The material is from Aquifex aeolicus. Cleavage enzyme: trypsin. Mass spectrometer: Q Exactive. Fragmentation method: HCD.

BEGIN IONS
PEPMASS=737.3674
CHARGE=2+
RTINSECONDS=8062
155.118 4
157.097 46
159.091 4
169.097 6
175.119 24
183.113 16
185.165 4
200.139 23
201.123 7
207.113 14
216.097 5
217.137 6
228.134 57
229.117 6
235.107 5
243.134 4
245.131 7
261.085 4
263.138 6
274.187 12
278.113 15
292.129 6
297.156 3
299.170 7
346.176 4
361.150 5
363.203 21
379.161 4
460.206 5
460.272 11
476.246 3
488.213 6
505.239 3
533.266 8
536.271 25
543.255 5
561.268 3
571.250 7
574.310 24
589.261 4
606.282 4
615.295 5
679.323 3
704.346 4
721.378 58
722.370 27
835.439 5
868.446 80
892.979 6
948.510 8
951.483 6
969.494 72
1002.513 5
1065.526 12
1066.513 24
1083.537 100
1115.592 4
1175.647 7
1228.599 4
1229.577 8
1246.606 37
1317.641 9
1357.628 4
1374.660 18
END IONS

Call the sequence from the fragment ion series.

Converting the precursor at m/z 737.3674 (2+) to neutral mass gives 1472.720 Da.

Here is the y series, read from the C-terminus and starting from water plus a proton (19.018):
y1 175.119: +156.101 = R
y2 274.187: +99.068 = V
y4 574.310: +300.123 = a gap (could be H + Y, or N + W, in either order)
y5 721.378: +147.068 = F
y6 868.446: +147.068 = F
y7 969.494: +101.048 = T
y8 1083.537: +114.043 = N
y9 1246.606: +163.069 = Y
y10 1317.641: +71.035 = A
y11 1374.660: +57.019 = G
From the last y ion to the whole peptide (MH+): 99.07 = V

b series, N-terminal end first, starting from the mass of a proton (1.007):
b(n) 157.097: +156.090 = a gap (could be R, or G + V, in either order)
b(n) 228.134: +71.037 = A
b(n) 505.239: +277.105 = a gap (could be N + Y, in either order)

Reading, N- to C-terminus: VGAYNTFF<gap 300.123>VR (unresolved stretches are given as masses).

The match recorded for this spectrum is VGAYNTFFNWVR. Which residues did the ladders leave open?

The gap of 300.123 is NW, calculated 300.122.
Total: 1472.720 Da calculated, 1472.720 Da from the precursor.

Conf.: 0.99
Fragment annotation: y1 +R at 175.12; y2 +V at 274.19; y4 +NW at 574.31; y5 +F at 721.38; y6 +F at 868.45; y7 +T at 969.49; y8 +N at 1083.54; y9 +Y at 1246.61; y10 +A at 1317.64; y11 +G at 1374.66; b2 +VG at 157.10; b3 +A at 228.13; b5 +YN at 505.24; y5-NH3 at 704.35; y7-H2O at 951.48; y7-H2O++ at 476.25; y8-H2O at 1065.53; y8-NH3 at 1066.51; y8-H2O++ at 533.27; y9-H2O at 1228.60; y9-NH3 at 1229.58; y9-NH3++ at 615.30; y11-NH3 at 1357.63; y11-NH3++ at 679.32; b5-NH3 at 488.21; b6-NH3 at 589.26; a3 at 200.14; internal-AY-CO at 207.11; internal-NT at 216.10; internal-AY at 235.11; internal-YN at 278.11; internal-GAY at 292.13; internal-YNT-H2O at 361.15; internal-YNT at 379.16; imm. W at 159.09